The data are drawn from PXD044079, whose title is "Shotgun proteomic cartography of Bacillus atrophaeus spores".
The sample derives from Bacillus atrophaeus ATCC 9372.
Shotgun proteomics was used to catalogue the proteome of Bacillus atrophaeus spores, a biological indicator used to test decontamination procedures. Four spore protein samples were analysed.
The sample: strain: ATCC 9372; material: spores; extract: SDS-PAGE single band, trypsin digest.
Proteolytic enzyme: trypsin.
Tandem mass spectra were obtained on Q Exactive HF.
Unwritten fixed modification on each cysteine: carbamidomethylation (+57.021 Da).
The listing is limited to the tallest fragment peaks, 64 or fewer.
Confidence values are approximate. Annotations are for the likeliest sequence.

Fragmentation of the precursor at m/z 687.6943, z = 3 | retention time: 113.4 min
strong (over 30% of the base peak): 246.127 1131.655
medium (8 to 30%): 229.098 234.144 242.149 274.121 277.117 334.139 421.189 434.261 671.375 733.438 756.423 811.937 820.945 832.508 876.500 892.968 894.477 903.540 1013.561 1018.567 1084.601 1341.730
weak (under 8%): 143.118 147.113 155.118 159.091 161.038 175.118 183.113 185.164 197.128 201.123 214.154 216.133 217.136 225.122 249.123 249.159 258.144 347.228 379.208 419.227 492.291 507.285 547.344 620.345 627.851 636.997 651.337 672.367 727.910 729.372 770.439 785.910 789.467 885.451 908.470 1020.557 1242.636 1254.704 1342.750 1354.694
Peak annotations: {"246.127": "a2", "274.121": "b2", "894.477": "y17++", "242.149": "int GLA", "756.423": "y15++", "876.500": "y8", "234.144": "y2", "1013.561": "y9", "1084.601": "y10", "421.189": "b3", "671.375": "y13++", "1341.730": "y13", "820.945": "y16++", "334.139": "int FEG", "434.261": "y4", "277.117": "int FE", "811.937": "y16-H2O++", "1254.704": "y12", "183.113": "int IS-H2O", "147.113": "y1", "201.123": "int IS", "627.851": "y12++", "507.285": "y9++", "347.228": "y3", "789.467": "y7", "379.208": "int GLAH", "249.123": "int FE-CO", "547.344": "y5", "727.910": "y14++", "216.133": "y2-H2O", "258.144": "int GIS"}
First choice: CLFEGISGLAHSELLSLSK
Chance of being right: 99%
Also possible: none found
Formula: C91H149N23O29S; Calculated mass: 2060.0612 Da; Error: -0.1 ppm; Explained intensity: 67%; Cleavages seen: 15 of 18; Source protein: Integrase phage SPbeta (BATR1942_07680, A0ABN3Z8P0); Order not fixed by the main ion series: C1-L2, G8-L9, E13-L14